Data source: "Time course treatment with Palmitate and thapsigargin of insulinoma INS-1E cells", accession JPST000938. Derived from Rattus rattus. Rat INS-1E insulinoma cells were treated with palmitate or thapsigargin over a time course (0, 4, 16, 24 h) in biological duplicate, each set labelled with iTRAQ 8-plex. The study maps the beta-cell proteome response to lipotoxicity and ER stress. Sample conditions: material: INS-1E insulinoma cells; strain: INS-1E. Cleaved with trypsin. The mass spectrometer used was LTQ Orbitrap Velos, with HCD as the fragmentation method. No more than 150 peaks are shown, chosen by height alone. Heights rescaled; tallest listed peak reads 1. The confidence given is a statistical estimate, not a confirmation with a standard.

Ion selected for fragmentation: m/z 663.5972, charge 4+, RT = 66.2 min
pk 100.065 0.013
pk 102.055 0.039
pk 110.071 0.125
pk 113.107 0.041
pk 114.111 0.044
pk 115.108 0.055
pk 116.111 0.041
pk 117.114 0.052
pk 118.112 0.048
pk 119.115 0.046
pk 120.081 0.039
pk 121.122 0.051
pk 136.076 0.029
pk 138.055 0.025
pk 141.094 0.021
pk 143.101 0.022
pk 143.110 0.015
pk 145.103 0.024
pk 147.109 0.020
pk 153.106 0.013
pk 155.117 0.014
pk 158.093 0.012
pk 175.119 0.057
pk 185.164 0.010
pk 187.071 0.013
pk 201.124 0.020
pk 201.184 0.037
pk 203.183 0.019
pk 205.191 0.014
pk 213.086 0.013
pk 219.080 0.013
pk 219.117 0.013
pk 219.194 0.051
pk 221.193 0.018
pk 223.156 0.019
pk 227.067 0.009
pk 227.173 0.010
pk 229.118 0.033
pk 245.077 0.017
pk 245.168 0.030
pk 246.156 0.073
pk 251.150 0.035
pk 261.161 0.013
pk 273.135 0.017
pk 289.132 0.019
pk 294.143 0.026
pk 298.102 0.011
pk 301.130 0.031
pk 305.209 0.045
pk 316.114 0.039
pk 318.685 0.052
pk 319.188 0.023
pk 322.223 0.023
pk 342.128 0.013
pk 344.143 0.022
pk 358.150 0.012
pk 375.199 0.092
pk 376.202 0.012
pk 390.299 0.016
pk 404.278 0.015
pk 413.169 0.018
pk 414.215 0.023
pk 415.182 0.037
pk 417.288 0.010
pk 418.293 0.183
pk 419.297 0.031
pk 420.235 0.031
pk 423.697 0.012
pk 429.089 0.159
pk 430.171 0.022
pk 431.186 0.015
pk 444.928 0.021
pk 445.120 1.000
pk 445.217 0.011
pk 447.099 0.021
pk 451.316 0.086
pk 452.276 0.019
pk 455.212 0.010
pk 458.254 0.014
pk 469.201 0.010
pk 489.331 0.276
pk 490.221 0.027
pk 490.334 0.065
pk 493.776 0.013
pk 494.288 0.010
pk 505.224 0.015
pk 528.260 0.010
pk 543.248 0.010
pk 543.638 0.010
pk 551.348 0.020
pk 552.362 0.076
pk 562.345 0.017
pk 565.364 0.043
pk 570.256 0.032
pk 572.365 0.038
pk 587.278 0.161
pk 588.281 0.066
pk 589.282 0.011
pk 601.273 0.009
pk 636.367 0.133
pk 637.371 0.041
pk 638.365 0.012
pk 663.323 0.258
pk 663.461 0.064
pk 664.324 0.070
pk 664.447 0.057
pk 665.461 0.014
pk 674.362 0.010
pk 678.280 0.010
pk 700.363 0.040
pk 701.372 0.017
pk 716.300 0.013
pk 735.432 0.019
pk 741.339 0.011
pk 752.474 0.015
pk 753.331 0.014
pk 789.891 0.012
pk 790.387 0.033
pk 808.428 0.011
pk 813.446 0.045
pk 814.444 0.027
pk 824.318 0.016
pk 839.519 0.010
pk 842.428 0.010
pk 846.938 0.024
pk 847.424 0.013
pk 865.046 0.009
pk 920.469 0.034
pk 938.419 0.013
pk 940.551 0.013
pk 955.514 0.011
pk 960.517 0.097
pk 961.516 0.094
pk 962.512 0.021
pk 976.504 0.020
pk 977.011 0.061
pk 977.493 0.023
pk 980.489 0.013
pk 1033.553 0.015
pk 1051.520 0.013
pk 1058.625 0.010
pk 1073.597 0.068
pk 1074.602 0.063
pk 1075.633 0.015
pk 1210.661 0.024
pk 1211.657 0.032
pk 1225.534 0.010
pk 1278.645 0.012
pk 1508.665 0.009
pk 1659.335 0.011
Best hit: [iTRAQ8plex]-LAM[Oxidation]VEDAVEYHLFLIPDEAR (prob. 99%)
PTMs: an iTRAQ 8-plex tag on the N-terminus and oxidation on M3
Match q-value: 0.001
Protein match: Ecdysoneless cell cycle regulator (Ecd, D3ZA55)
Annotated peaks: imm. E = 102.055 | imm. H = 110.071 | reporter = 113.107 | reporter = 114.111 | reporter = 115.108 | reporter = 116.111 | reporter = 117.114 | reporter = 118.112 | reporter = 119.115 | reporter = 121.122 | imm. Y = 136.076 | y1-NH3 = 158.093 | y1 = 175.119 | y2 = 246.156 | y5²⁺ = 294.143 | internal EDA-H2O = 298.102 | cleaved tag = 305.209 | internal EDA = 316.114 | internal PDE = 342.128 | internal VED = 344.143 | y3 = 375.199 | y3 M+1 = 376.202 | a1 = 390.299 | internal PDEA = 413.169 | internal YHL = 414.215 | internal VEDA = 415.182 | b1 = 418.293 | b1 M+1 = 419.297 | internal EYH = 430.171 | internal IPDE = 455.212 | b2 = 489.331 | y4 = 490.221 | b2 M+1 = 490.334 | internal EYHL = 543.248 | y5-NH3 = 570.256 | b3-CH4SO = 572.365 | y5 = 587.278 | y5 M+1 = 588.281 | y5 M+2 = 589.282 | b3 = 636.367 | b3 M+1 = 637.371 | b3 M+2 = 638.365 | y6 = 700.363 | y6 M+1 = 701.372 | b4 = 735.432 | b11²⁺ = 789.891 | y7 = 813.446 | y7 M+1 = 814.444 | y8 = 960.517 | y8 M+1 = 961.516 | y8 M+2 = 962.512 | b14²⁺ = 976.504 | y9 = 1073.597 | y9 M+1 = 1074.602 | y10 = 1210.661 | y10 M+1 = 1211.657 | b9 = 1278.645